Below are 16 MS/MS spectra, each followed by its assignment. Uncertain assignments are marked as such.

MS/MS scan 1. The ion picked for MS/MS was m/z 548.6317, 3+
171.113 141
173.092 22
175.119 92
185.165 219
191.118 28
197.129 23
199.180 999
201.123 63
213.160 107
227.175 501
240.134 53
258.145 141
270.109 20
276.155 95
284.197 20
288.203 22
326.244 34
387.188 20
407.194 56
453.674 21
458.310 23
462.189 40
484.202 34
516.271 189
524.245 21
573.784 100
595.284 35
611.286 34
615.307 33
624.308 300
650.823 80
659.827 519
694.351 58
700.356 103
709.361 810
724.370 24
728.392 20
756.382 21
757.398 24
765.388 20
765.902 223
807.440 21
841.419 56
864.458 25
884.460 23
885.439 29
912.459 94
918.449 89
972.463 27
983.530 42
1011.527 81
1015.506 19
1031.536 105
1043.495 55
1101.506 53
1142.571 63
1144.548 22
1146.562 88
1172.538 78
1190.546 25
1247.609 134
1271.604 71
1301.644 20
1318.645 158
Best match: ILVATDIH(+57.02)LGFMEK, highly likely
Assignments: 171.113 is VA internal | 173.092 is AT internal | 185.165 is LV-CO internal | 199.180 is a2 | 213.160 is LV internal | 227.175 is b2 | 258.145 is y2-H2O | 276.155 is y2 | 284.197 is LVA internal | 326.244 is b3 | 387.188 is VATD internal | 407.194 is y3 | 516.271 is y8++ | 524.245 is TDIH(+57.02) internal | 573.784 is y9++ | 611.286 is y5 | 615.307 is y10-H2O++ | 624.308 is y10++ | 650.823 is y11-H2O++ | 659.827 is y11++ | 700.356 is y12-H2O++ | 709.361 is y12++ | 724.370 is y6 | 765.902 is y13++ | 918.449 is y7 | 1031.536 is y8 | 1146.562 is y9 | 1247.609 is y10 | 1318.645 is y11

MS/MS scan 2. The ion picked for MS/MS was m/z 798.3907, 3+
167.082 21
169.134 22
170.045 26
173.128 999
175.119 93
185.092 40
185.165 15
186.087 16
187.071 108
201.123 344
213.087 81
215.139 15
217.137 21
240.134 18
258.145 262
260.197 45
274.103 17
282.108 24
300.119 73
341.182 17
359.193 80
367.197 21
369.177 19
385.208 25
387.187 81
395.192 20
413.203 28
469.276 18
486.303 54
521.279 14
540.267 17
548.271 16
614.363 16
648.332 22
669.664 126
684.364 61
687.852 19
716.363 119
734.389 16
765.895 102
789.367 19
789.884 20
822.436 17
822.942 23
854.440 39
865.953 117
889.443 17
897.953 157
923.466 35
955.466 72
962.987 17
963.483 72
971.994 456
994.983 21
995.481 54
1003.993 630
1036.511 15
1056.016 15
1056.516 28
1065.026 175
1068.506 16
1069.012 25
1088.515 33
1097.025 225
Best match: SIGEPDSLYGC(+57.02)GGGKM(+57.02)LQPITR, about even; else SIGEPDSLYGC(+57.02)GGGK(+57.02)MLQPITR, less likely
Positional isomers that this scan does not fully resolve.
Assignments for the first candidate: 173.128 is a2 | 175.119 is y1 | 185.092 is PD-CO internal | 187.071 is GE internal | 201.123 is b2 | 213.087 is PD internal | 215.139 is IT internal | 240.134 is b3-H2O | 258.145 is b3 | 282.108 is PDS-H2O internal | 300.119 is PDS internal | 359.193 is a4 | 369.177 is b4-H2O | 387.187 is b4 | 413.203 is PDSL internal | 469.276 is y4-NH3 | 486.303 is y4 | 614.363 is y5 | 687.852 is y12++ | 716.363 is y13++ | 854.440 is y15++ | 889.443 is y16-NH3++ | 897.953 is y16++ | 955.466 is y17++ | 994.983 is y18-H2O++ | 995.481 is y18-NH3++ | 1003.993 is y18++ | 1068.506 is y19++ | 1069.012 is y19++ M+1 | 1088.515 is y20-NH3++ | 1097.025 is y20++

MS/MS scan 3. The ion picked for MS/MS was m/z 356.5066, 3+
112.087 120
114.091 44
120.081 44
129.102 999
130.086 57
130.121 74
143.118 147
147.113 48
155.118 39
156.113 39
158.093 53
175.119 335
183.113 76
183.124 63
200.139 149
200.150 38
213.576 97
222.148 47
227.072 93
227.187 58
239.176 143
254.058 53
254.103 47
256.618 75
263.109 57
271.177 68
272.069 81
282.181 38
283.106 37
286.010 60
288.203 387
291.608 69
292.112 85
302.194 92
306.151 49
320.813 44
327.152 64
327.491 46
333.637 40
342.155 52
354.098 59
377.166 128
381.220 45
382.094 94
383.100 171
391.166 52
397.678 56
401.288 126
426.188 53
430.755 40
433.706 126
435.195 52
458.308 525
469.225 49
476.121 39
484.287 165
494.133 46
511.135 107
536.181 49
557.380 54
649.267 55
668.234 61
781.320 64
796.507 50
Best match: AKEEVGLLR with an iron(III) ion in place of three protons (+52.911 Da) (unlocalised), highly likely
Assignments: 112.087 is immonium R-NH3 | 158.093 is y1-NH3 | 175.119 is y1 | 183.113 is b2-NH3 | 200.139 is b2 | 271.177 is y2-NH3 | 288.203 is y2 | 354.098 is a3 | 382.094 is b3 | 401.288 is y3 | 458.308 is y4 | 511.135 is b4 | 557.380 is y5

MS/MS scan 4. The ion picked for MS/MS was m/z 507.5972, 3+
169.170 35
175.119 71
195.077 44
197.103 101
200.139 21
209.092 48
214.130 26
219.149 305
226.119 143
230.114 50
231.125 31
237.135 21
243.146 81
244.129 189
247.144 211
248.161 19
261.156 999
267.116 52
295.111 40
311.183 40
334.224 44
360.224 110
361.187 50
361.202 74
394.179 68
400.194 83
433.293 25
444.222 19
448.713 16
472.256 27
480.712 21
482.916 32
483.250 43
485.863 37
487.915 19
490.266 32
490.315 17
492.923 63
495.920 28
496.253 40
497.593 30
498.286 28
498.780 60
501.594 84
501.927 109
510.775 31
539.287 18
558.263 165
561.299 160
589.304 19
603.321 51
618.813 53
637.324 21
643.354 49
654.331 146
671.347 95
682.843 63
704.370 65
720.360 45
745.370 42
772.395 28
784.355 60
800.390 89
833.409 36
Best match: GRADTGLETSTR(+14.02)SR, more likely than not
Assignments: 175.119 is y1 | 197.103 is b2-NH3 | 214.130 is b2 | 361.202 is y6++ | 400.194 is b4 | 444.222 is RADT internal | 501.594 is parent-H2O+++ | 501.927 is parent-NH3+++ | 510.775 is y9++ | 558.263 is b6 | 561.299 is y10++ | 603.321 is y5-NH3 | 618.813 is y11++ | 643.354 is a7 | 654.331 is y12++ | 671.347 is b7 | 704.370 is y6-NH3 | 772.395 is a8 | 800.390 is b8 | 833.409 is y7-NH3

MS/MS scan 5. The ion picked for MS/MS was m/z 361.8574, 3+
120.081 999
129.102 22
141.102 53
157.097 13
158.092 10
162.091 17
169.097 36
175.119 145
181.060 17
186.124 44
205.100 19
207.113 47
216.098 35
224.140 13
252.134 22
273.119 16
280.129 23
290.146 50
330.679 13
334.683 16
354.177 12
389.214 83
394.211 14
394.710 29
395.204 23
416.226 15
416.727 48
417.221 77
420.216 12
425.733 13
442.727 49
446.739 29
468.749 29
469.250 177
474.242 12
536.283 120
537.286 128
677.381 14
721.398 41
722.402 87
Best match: FSQK(+57.02)FVDR, highly likely
Assignments: 120.081 is immonium F | 158.092 is y1-NH3 | 175.119 is y1 | 207.113 is a2 | 216.098 is SQ internal | 273.119 is y2-NH3 | 290.146 is y2 | 389.214 is y3 | 416.226 is y6-H2O++ | 468.749 is y7++ | 536.283 is y4 | 721.398 is y5

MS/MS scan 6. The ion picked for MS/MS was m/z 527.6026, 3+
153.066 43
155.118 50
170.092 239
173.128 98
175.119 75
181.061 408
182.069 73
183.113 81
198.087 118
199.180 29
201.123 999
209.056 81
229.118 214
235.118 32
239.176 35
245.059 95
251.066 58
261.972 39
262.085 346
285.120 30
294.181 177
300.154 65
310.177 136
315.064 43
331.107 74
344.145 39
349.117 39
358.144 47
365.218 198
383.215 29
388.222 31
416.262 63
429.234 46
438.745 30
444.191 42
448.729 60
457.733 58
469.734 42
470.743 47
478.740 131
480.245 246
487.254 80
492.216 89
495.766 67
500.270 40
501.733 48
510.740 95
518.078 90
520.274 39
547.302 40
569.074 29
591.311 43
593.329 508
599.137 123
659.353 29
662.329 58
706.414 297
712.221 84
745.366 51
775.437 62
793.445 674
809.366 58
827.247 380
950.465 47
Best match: KW(+15.99)IQSIM(+15.99)DMLQR, less likely
Assignments: 175.119 is y1 | 416.262 is y3 | 547.302 is y4 | 659.353 is b5 | 662.329 is y5 | 745.366 is y6-CH4SO | 809.366 is y6

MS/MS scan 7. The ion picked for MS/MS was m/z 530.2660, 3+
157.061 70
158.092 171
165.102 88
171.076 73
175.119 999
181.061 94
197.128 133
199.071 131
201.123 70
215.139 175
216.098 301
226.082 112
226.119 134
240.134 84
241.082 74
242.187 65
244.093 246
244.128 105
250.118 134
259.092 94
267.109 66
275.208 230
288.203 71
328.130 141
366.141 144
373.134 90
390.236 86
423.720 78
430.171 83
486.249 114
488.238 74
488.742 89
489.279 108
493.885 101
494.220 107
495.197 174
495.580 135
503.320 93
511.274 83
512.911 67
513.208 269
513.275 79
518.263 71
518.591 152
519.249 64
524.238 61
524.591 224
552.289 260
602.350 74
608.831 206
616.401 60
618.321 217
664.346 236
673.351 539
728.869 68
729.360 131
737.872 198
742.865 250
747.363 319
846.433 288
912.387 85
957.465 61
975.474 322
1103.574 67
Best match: NEELKEVEEE(+57.02)RK, about even; else NEELKEVEEERK(+57.02), less likely
Positional isomers that this scan does not fully resolve.
Assignments for the first candidate: 216.098 is a2 | 226.082 is b2-H2O | 241.082 is EE-H2O internal | 242.187 is LK internal | 244.093 is b2 | 259.092 is EE internal | 373.134 is b3 | 423.720 is y6++ | 488.238 is y7++ | 488.742 is y7++ M+1 | 489.279 is y3 | 524.591 is parent-NH3+++ | 552.289 is y8++ | 608.831 is y9++ | 618.321 is y4 | 664.346 is y10-H2O++ | 673.351 is y10++ | 728.869 is y11-H2O++ | 737.872 is y11++ | 747.363 is y5 | 846.433 is y6 | 957.465 is y7-H2O | 975.474 is y7 | 1103.574 is y8

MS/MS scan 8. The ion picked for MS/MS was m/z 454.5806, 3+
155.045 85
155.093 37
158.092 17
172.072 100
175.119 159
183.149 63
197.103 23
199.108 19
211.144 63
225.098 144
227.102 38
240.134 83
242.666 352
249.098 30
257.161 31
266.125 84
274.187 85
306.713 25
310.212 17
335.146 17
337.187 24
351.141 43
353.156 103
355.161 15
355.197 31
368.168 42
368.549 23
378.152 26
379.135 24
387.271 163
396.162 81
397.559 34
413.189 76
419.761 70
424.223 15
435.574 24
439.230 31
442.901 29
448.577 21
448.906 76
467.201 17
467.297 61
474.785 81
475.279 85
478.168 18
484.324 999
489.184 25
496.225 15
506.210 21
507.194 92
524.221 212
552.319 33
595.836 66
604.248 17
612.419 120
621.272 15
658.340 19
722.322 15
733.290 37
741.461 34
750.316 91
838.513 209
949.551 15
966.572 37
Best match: GNSHQPEKPLVR, almost certain
Assignments: 155.045 is b2-NH3 | 158.092 is y1-NH3 | 172.072 is b2 | 175.119 is y1 | 183.149 is PL-CO internal | 197.103 is SH-CO internal | 199.108 is PE-CO internal | 211.144 is PL internal | 225.098 is SH internal | 227.102 is PE internal | 242.666 is y4++ | 257.161 is y2-NH3 | 266.125 is HQ internal | 274.187 is y2 | 306.713 is y5++ | 310.212 is PLV internal | 335.146 is SHQ-H2O internal | 337.187 is PEK-H2O internal | 353.156 is SHQ internal | 355.161 is QPE internal | 355.197 is PEK internal | 368.168 is a4 | 368.549 is y9+++ | 378.152 is b4-H2O | 379.135 is b4-NH3 | 387.271 is y3 | 396.162 is b4 | 397.559 is y10+++ | 419.761 is y7++ | 435.574 is y11+++ | 448.577 is parent-H2O+++ | 448.906 is parent-NH3+++ | 467.201 is NSHQ internal | 467.297 is y4-NH3 | 474.785 is y8-H2O++ | 475.279 is y8-NH3++ | 484.324 is y4 | 496.225 is a5 | 506.210 is b5-H2O | 507.194 is b5-NH3 | 524.221 is b5 | 552.319 is y9++ | 595.836 is y10++ | 604.248 is b6-NH3 | 612.419 is y5 | 621.272 is b6 | 722.322 is a7 | 733.290 is b7-NH3 | 741.461 is y6 | 750.316 is b7 | 838.513 is y7 | 949.551 is y8-NH3 | 966.572 is y8

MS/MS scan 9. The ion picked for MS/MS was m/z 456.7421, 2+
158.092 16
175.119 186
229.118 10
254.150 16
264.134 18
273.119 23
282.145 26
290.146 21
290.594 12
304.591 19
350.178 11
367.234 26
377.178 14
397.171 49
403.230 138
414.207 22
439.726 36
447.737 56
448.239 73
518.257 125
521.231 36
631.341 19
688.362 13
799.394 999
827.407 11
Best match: LQ(-17.03)GIDLDR, more likely than not
Assignments: 158.092 is y1-NH3 | 175.119 is y1 | 229.118 is ID internal | 254.150 is a3 | 264.134 is b3-H2O | 273.119 is y2-NH3 | 282.145 is b3 | 290.146 is y2 | 397.171 is Q(-17.03)GID internal | 403.230 is y3 | 447.737 is parent-H2O++ | 518.257 is y4 | 631.341 is y5 | 688.362 is y6 | 799.394 is y7

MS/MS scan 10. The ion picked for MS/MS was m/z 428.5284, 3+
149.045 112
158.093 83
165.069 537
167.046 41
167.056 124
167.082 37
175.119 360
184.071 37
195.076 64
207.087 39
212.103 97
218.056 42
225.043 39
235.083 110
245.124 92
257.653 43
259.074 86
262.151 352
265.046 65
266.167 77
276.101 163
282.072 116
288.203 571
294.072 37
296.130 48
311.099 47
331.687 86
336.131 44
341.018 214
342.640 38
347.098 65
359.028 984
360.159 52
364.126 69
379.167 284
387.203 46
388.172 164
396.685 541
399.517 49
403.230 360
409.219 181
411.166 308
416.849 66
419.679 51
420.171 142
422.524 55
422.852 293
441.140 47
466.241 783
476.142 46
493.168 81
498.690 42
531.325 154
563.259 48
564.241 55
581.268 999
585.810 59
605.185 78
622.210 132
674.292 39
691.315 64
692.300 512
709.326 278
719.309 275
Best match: N(-17.03)HEEEMKDLR, more likely than not
Assignments: 158.093 is y1-NH3 | 175.119 is y1 | 207.087 is a2 | 218.056 is b2-NH3 | 235.083 is b2 | 257.653 is y4-NH3++ | 266.167 is y4++ | 288.203 is y2 | 331.687 is y5++ | 336.131 is a3 | 347.098 is b3-NH3 | 364.126 is b3 | 387.203 is y6-H2O++ | 403.230 is y3 | 422.524 is parent-H2O+++ | 422.852 is parent-NH3+++ | 476.142 is b4-NH3 | 493.168 is b4 | 498.690 is b8++ | 531.325 is y4 | 605.185 is b5-NH3 | 622.210 is b5

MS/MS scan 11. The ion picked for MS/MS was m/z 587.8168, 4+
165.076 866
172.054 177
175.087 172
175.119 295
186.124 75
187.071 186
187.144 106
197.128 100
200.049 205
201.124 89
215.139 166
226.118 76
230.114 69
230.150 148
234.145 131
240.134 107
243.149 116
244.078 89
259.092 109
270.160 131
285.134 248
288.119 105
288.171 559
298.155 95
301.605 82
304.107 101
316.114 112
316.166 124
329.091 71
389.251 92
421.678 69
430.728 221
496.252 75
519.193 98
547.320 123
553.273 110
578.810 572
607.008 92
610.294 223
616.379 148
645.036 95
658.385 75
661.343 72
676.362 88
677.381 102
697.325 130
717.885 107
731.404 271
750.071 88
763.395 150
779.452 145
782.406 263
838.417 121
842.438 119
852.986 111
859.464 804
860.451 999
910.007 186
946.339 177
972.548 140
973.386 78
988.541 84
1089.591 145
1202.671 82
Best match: TGEEINFGK(+57.02)LITKPSEGTTLR, more likely than not
Assignments: 175.119 is y1 | 186.124 is y3-H2O++ | 288.119 is b3 | 316.114 is GEE internal | 389.251 is y3 | 430.728 is y8++ | 547.320 is y5 | 607.008 is y16+++ | 658.385 is y12++ | 676.362 is y6 | 763.395 is y7 | 779.452 is y14++ | 842.438 is y8-H2O | 852.986 is y15++ | 860.451 is y8 | 910.007 is y16++ | 988.541 is y9 | 1089.591 is y10 | 1202.671 is y11

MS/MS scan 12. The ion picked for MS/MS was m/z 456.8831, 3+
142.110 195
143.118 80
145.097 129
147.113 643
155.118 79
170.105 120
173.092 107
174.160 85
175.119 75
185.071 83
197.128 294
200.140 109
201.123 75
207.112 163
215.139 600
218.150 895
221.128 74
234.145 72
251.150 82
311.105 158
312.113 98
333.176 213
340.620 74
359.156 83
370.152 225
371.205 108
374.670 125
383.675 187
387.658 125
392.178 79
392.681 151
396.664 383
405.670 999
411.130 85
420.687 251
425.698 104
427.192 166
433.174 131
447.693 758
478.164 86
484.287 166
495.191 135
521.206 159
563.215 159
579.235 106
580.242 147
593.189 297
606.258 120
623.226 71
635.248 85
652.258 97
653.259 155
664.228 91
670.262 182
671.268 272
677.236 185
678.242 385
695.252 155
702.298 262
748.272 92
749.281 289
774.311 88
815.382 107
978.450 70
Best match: ATFAYISNC(+57.02)H(+57.02)K, less likely
Assignments: 145.097 is a2 | 147.113 is y1 | 173.092 is b2 | 702.298 is y5 | 815.382 is y6 | 978.450 is y7

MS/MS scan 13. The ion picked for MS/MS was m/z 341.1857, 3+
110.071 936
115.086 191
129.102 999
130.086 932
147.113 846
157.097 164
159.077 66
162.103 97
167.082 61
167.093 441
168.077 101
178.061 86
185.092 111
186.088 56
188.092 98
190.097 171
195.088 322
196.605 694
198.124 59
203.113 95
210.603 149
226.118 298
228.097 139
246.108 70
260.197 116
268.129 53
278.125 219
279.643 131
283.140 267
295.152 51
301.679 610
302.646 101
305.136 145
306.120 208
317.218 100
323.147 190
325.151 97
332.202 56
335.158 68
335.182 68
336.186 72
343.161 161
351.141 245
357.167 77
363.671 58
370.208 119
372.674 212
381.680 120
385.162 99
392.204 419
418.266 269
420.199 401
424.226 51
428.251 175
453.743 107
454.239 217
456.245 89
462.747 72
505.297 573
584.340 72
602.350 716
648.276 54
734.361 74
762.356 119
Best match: PQGHPSTGLK, almost certain
Assignments: 110.071 is immonium H | 129.102 is y1-H2O | 130.086 is y1-NH3 | 147.113 is y1 | 157.097 is PS-CO internal | 159.077 is TG internal | 167.082 is PS-H2O internal | 167.093 is GH-CO internal | 185.092 is PS internal | 186.088 is QG internal | 195.088 is GH internal | 198.124 is a2 | 210.603 is b4++ | 226.118 is b2 | 228.097 is STG-H2O internal | 246.108 is STG internal | 260.197 is y2 | 283.140 is b3 | 301.679 is y6++ | 302.646 is b6++ | 317.218 is y3 | 323.147 is QGH internal | 335.182 is parent-H2O+++ | 343.161 is PSTG internal | 370.208 is y7++ | 372.674 is b8-H2O++ | 381.680 is b8++ | 392.204 is a4 | 418.266 is y4 | 420.199 is b4 | 453.743 is y9-H2O++ | 454.239 is y9-NH3++ | 456.245 is PSTGL internal | 462.747 is y9++ | 505.297 is y5 | 584.340 is y6-H2O | 602.350 is y6 | 734.361 is a8 | 762.356 is b8

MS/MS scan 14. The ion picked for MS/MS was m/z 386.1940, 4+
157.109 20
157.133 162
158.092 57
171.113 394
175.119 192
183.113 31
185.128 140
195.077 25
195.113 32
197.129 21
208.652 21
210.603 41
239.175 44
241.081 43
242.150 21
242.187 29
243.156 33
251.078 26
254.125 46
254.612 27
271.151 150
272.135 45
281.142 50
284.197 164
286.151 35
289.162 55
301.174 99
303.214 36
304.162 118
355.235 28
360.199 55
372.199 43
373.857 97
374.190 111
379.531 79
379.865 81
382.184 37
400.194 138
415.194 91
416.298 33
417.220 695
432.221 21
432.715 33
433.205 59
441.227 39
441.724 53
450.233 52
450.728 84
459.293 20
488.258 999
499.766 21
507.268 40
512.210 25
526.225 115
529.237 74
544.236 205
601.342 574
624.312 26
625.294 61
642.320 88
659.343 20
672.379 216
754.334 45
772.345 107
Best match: RNEELKEVE(-18.01)EER, highly likely
Assignments: 157.109 is y1-H2O | 158.092 is y1-NH3 | 175.119 is y1 | 243.156 is a2 | 254.125 is b2-NH3 | 271.151 is b2 | 286.151 is y2-H2O | 304.162 is y2 | 372.199 is a3 | 382.184 is b3-H2O | 400.194 is b3 | 415.194 is y3-H2O | 433.205 is y3 | 441.227 is b7-H2O++ | 441.724 is b7-NH3++ | 450.233 is b7++ | 450.728 is y7++ | 499.766 is b8++ | 507.268 is y8++ | 512.210 is b4-NH3 | 526.225 is y4-H2O | 529.237 is b4 | 544.236 is y4 | 624.312 is b5-H2O | 625.294 is b5-NH3 | 642.320 is b5 | 754.334 is y6-H2O | 772.345 is y6

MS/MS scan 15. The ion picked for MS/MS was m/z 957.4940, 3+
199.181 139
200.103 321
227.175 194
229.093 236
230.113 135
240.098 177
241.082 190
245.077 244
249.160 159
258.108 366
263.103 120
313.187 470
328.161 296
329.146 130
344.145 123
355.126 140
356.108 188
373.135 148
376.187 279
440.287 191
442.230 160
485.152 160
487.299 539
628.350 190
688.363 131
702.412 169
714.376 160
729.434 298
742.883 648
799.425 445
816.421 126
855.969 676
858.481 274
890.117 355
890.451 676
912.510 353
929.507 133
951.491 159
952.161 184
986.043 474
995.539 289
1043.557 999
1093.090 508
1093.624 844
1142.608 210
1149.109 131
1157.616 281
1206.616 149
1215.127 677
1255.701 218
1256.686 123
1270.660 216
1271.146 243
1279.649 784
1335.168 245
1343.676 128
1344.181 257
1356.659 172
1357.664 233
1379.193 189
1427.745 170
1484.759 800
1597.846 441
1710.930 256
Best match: LAQEN(+0.98)EVDFILLGGDLFHENKPSRK, almost certain
Assignments: 199.181 is IL-CO internal | 200.103 is AQ internal | 227.175 is IL internal | 230.113 is QE-CO internal | 240.098 is QE-H2O internal | 245.077 is EN(+0.98) internal | 258.108 is QE internal | 263.103 is DF internal | 313.187 is b3 | 329.146 is AQE internal | 344.145 is N(+0.98)EV internal | 355.126 is QEN(+0.98)-H2O internal | 373.135 is QEN(+0.98) internal | 376.187 is DFI internal | 442.230 is b4 | 487.299 is y4 | 628.350 is y10++ | 714.376 is y12++ | 729.434 is y6 | 742.883 is y13++ | 799.425 is y14++ | 855.969 is y15++ | 858.481 is y7 | 912.510 is y16++ | 951.491 is parent-H2O+++ | 986.043 is y17++ | 995.539 is y8 | 1043.557 is y18++ | 1093.090 is y19++ | 1142.608 is y9 | 1149.109 is y20-NH3++ | 1157.616 is y20++ | 1206.616 is y21-NH3++ | 1215.127 is y21++ | 1255.701 is y10 | 1271.146 is y22-NH3++ | 1279.649 is y22++ | 1335.168 is y23-NH3++ | 1343.676 is y23++ | 1344.181 is y23++ M+1 | 1379.193 is y24++ | 1427.745 is y12 | 1484.759 is y13 | 1597.846 is y14 | 1710.930 is y15

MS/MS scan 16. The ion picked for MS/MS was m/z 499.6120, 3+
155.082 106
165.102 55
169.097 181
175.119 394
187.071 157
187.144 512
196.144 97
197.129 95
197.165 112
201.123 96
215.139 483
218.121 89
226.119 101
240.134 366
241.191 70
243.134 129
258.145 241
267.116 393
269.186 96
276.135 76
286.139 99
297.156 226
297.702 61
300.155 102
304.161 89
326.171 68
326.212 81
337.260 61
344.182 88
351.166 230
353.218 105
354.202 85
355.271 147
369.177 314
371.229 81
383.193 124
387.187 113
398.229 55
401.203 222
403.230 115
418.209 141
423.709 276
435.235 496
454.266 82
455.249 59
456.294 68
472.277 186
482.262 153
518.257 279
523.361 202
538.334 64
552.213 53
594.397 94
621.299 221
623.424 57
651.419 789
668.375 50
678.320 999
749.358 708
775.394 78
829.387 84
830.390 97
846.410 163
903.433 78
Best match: KLLPAAGPAGGEPYR, almost certain
Assignments: 155.082 is GP internal | 169.097 is PA internal | 175.119 is y1 | 187.071 is GE internal | 218.121 is y3++ | 226.119 is AGP internal | 240.134 is PAA internal | 297.156 is PAAG internal | 297.702 is b6++ | 326.212 is b7++ | 337.260 is b3-H2O | 353.218 is LPAA internal | 355.271 is b3 | 418.209 is y3-NH3 | 423.709 is y8++ | 435.235 is y3 | 523.361 is b5 | 594.397 is b6 | 621.299 is y5 | 623.424 is a7 | 651.419 is b7 | 678.320 is y6 | 749.358 is y7 | 829.387 is y8-NH3 | 846.410 is y8 | 903.433 is y9

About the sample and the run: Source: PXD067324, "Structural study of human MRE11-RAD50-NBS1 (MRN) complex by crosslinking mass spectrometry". organism=Homo sapiens. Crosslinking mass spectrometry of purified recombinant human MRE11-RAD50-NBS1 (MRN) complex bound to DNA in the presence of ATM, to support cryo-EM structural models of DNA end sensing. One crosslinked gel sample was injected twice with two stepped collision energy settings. MRN (Expi293F) with 80 bp dsDNA, ATP and ATM crosslinked with BS3, SDS-PAGE, in-gel trypsin digestion, C18 StageTips; EASY-nLC 1200 55 cm C18 column, Orbitrap Exploris 480 DDA top10, stepped HCD; xiSEARCH crosslink search. Protease used: trypsin. Tandem mass spectra were obtained on Orbitrap Exploris 480. The software merged each recognised isotope cluster into one peak at charge 1.